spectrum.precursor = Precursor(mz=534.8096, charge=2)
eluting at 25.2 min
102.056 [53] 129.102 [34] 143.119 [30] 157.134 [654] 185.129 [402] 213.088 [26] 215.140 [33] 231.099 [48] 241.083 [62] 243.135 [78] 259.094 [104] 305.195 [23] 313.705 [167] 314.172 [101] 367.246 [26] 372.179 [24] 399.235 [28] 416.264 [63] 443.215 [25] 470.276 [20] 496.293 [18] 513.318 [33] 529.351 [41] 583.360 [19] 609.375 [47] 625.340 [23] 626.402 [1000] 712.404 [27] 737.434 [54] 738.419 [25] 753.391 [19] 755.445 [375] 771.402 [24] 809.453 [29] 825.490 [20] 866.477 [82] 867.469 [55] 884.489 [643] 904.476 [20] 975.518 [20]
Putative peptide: ALEEPLRQI - 0.99
Modifications: none; Chemical formula: C47H81N13O15; Error: +6.7 ppm; Bond coverage: 6 of 8
Identified fragments:
- 626.402: y5
- 157.134: a2
- 884.489: y7
- 185.129: b2
- 755.445: y6
- 313.705: y5 2+
- 259.094: internal EE
- 314.172: b3
- 866.477: y7-H2O
- 243.135: y2-NH3
- 416.264: y3
- 241.083: internal EE-H2O
- 867.469: y7-NH3
- 737.434: y6-H2O
- 102.056: immonium E
- 231.099: internal EE-CO
- 609.375: y5-NH3
- 529.351: y4
- 809.453: b7
- 399.235: y3-NH3
- 367.246: internal PLR
- 443.215: b4
- 738.419: y6-NH3
- 372.179: internal LEE
- 305.195: y5-NH3 2+
- 496.293: internal EPLR

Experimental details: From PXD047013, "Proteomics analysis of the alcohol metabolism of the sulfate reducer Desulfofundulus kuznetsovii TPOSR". The biological source of the sample is Desulfofundulus sp. TPOSR. Conditions of this sample: strain: TPOSR (DSM 110707); genome: GCF_011393055.1; material: cells; time: mid-exponential phase. For digestion, trypsin was used. Fragmentation: HCD; instrument: Orbitrap Exploris 480.